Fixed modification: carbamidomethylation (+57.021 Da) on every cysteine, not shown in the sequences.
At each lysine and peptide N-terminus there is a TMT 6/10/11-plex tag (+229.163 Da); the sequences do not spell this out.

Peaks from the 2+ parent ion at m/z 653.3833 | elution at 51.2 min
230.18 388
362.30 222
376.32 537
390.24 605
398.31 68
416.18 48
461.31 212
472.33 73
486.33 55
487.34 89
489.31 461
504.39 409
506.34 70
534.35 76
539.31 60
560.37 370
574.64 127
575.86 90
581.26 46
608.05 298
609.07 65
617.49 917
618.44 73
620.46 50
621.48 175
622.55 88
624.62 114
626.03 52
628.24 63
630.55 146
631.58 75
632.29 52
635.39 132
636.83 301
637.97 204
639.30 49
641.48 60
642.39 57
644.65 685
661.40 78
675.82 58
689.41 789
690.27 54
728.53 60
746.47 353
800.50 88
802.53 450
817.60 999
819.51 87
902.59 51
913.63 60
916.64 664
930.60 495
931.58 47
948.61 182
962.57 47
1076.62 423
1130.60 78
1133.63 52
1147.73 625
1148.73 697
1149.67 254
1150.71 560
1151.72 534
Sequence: CVAELQK 0.60; else CVAEIQK 0.35
The sequence fits with Ile and with Leu.
Observed mass: 1304.752 Da
What each peak is for the leading candidate:
m/z 362.30: a1
m/z 376.32: y1
m/z 390.24: b1
m/z 461.31: a2
m/z 472.33: b2-NH3
m/z 486.33: y2-H2O
m/z 487.34: y2-NH3
m/z 489.31: b2
m/z 504.39: y2
m/z 560.37: b3
m/z 617.49: y3
m/z 618.44: y3 isotope
m/z 644.65: parent-H2O++
m/z 661.40: a4
m/z 689.41: b4
m/z 690.27: b4 isotope
m/z 728.53: y4-H2O
m/z 746.47: y4
m/z 800.50: y5-NH3
m/z 802.53: b5
m/z 817.60: y5
m/z 902.59: a6
m/z 913.63: b6-NH3
m/z 916.64: y6
m/z 930.60: b6
m/z 931.58: b6 isotope

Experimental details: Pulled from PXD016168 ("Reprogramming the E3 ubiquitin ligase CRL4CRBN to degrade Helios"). The sample is from Homo sapiens. Experimental condition: run type: fraction series; strain: Jurkat; material: cells; health: T-cell acute lymphoblastic leukemia cell line; time: 4 hours; tmt channels: vehicle (DMSO) x3, ALV1 1 µM, ALV2 1 µM; fraction: 12. The proteins had been digested by trypsin. The measurements used Orbitrap Fusion Lumos as the mass spectrometer and CID for fragmentation. Fragment tolerance: 0.5 m/z.